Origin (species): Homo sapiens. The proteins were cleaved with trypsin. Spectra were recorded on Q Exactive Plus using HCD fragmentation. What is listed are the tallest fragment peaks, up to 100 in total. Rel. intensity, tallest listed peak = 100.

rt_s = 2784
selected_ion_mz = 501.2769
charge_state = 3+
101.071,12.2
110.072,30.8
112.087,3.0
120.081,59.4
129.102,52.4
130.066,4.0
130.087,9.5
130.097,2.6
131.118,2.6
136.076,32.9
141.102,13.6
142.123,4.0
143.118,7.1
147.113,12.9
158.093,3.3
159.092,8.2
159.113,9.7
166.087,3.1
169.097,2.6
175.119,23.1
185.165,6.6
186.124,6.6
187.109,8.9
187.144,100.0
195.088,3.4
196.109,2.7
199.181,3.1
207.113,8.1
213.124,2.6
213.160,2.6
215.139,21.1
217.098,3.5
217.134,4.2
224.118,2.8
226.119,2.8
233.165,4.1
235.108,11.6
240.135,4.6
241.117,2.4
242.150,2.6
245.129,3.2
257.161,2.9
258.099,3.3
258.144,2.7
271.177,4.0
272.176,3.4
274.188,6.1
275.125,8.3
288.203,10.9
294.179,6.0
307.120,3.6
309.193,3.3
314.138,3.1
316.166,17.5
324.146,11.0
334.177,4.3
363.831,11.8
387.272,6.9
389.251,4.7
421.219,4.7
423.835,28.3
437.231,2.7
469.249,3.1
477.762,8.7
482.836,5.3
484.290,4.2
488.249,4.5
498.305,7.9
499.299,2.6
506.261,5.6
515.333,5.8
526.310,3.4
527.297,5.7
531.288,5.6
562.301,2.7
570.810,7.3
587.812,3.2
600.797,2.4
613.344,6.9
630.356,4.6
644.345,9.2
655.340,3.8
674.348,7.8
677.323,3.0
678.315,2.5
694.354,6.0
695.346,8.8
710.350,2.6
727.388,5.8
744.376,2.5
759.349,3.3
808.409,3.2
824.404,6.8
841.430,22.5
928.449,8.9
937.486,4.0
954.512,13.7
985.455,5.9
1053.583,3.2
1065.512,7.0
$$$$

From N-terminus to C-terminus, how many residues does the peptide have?
13 residues.

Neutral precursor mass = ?
Taking the proton mass 1.00728 off the m/z and then multiplying by 3 gives 1500.809 Da.

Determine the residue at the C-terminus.
The residue is lysine (K).

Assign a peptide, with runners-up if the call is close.
TLFSVINNSHNKK
Probability correct: 99%

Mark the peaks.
{"a2": 187.144, "imm(F)": 120.081, "y1-18": 129.102, "imm(H)": 110.072, "y7": 841.430, "b2": 215.139, "FSV-18 internal": 316.166, "y8": 954.512, "y1": 147.113, "y1-17": 130.087, "y11^2": 644.345, "y8^2": 477.762, "y10^2": 570.810, "y5": 613.344, "y7-17": 824.404, "y6": 727.388, "y9^2": 527.297, "y7^2": 421.219, "y3": 389.251, "FSV internal": 334.177, "y8-17": 937.486, "y4": 526.310, "y9": 1053.583, "y8-17^2": 469.249, "y10-17^2": 562.301}

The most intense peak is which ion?
The ion at m/z 187.144 is a2, corresponding to the first 2 residues (TL), charge 1+, minus CO.